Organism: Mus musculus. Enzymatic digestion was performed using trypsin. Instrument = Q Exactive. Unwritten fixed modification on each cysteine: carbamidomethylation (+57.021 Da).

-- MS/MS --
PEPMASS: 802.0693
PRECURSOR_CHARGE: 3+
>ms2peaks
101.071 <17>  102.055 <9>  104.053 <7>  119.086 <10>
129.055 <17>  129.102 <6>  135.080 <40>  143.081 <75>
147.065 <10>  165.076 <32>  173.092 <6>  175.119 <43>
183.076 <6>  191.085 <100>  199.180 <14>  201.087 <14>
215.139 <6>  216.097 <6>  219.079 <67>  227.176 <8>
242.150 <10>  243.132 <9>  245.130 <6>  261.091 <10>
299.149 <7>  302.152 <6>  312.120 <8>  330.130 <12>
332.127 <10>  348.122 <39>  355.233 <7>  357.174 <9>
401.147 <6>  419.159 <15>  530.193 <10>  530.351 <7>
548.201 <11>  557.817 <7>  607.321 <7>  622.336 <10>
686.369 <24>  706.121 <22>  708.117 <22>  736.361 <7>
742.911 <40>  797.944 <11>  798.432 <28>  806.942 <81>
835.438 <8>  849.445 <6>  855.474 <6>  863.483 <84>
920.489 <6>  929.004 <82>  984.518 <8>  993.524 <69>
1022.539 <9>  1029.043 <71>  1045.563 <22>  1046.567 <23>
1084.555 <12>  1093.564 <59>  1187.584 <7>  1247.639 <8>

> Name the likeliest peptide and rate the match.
{"SMEAEMIQLQEELAAAERAKR": "99%"}

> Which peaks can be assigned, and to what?
Imm-Q at 101.07; Imm-E at 102.06; Imm-M at 104.05; internal AA at 143.08; internal EA-CO at 173.09; y1 at 175.12; internal EA-H2O at 183.08; a2 at 191.09; internal EA at 201.09; internal EL-CO at 215.14; b2 at 219.08; internal IQ at 242.15; internal EL at 243.13; internal MI at 245.13; internal ME at 261.09; internal EAE-H2O at 312.12; internal EAE at 330.13; internal MEA at 332.13; b3 at 348.12; internal IQL at 355.23; b4-H2O at 401.15; b4 at 419.16; b5-H2O at 530.19; y4 at 530.35; b5 at 548.20; y10++ at 557.82; y11++ at 622.34; y12++ at 686.37; y13++ at 742.91; y14-NH3++ at 798.43; y14++ at 806.94; y8-NH3 at 855.47; y15++ at 863.48; y16-NH3++ at 920.49; y16++ at 929.00; y17-H2O++ at 984.52; y17++ at 993.52; y18++ at 1029.04; y19-H2O++ at 1084.56; y19++ at 1093.56

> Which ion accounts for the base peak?
At m/z 191.085 the ion is a2, which denotes the first 2 residues (SM), charge 1+, minus CO.